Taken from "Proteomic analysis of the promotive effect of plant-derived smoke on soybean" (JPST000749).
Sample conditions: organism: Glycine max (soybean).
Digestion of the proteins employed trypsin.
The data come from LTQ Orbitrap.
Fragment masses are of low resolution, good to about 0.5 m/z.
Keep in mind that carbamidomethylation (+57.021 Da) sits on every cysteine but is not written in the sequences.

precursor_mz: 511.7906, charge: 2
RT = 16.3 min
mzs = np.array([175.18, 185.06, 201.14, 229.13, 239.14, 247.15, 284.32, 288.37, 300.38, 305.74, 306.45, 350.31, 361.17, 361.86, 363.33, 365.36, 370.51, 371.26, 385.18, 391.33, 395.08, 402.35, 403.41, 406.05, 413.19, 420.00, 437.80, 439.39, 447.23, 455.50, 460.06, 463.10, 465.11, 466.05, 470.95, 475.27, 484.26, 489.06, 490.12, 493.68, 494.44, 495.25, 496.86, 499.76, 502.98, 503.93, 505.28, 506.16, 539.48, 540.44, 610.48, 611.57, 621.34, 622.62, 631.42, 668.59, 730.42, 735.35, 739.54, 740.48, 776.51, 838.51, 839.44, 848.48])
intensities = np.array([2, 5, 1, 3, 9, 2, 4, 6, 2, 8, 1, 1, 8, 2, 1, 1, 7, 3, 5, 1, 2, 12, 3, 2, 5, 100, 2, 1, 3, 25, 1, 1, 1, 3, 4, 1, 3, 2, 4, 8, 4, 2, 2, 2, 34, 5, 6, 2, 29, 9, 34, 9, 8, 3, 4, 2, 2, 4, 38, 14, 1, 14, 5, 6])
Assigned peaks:
ion	m/z
y1	175.18
b2	185.06
b3	284.32
y2	288.37
y5^2+	305.74
y6-18^2+	361.17
y6^2+	370.51
y3	402.35
y3 iso1	403.41
b4	413.19
y7^2+	420.00
y8^2+	455.50
b5	484.26
prec-18^2+	502.98
y4	539.48
y4 iso1	540.44
y5	610.48
y5 iso1	611.57
b6	621.34
b7	735.35
y6	739.54
y6 iso1	740.48
y7	838.51
y7 iso1	839.44
b8	848.48
Likeliest peptide: LAVEAHNIR
Match confidence: 0.99
Mods: none
Molecular formula: C44H75N15O13
Intensity explained: 79%
Bond coverage: 8 of 8
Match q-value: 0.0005
Stretches of unproven order: none